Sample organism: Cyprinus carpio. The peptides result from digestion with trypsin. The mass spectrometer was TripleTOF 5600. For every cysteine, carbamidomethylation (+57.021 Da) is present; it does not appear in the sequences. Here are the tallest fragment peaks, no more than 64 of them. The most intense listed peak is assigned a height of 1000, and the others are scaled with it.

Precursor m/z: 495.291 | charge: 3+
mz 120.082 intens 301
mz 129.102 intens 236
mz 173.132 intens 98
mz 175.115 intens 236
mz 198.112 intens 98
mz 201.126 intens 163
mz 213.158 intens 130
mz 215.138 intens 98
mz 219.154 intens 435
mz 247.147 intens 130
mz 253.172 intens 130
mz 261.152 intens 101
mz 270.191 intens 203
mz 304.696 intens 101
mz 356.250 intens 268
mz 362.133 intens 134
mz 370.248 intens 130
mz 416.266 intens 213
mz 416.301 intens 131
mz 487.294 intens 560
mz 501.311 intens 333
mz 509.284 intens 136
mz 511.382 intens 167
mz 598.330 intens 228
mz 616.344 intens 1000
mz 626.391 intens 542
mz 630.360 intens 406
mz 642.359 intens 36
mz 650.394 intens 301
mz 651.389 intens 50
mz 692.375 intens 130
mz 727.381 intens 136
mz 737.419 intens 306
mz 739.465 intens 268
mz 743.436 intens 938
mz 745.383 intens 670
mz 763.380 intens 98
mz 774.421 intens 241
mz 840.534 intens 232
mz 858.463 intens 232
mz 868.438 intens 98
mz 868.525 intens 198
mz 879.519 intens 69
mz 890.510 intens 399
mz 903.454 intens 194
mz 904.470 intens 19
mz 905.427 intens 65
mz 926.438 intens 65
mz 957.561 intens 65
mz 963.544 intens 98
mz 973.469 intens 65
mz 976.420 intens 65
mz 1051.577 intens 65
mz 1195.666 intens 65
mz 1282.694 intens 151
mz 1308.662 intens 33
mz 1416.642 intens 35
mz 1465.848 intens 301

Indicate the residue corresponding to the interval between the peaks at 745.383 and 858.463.
Gap 113.080: leucine or isoleucine (L/I), residue mass 113.084.

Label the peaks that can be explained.
616.344 -> y5+; 745.383 -> y6+; 487.294 -> y4+; 626.391 -> b5+; 840.534 -> a7+; 858.463 -> y7+; 598.330 -> y5-H2O+; 416.266 -> y3+; 270.191 -> b2+; 868.525 -> b7+; 727.381 -> y6-H2O+; 370.248 -> b6++; 304.696 -> b5-H2O++; 1051.577 -> b9-NH3+

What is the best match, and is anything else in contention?
LRIKDLEEALQR - confident, 99%

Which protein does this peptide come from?
Keratin 8 (A0A8C1VYH3), residues 816 to 827; number of other genes with the same peptide: 26.

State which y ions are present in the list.
y3, y4, y5, y6 and y7.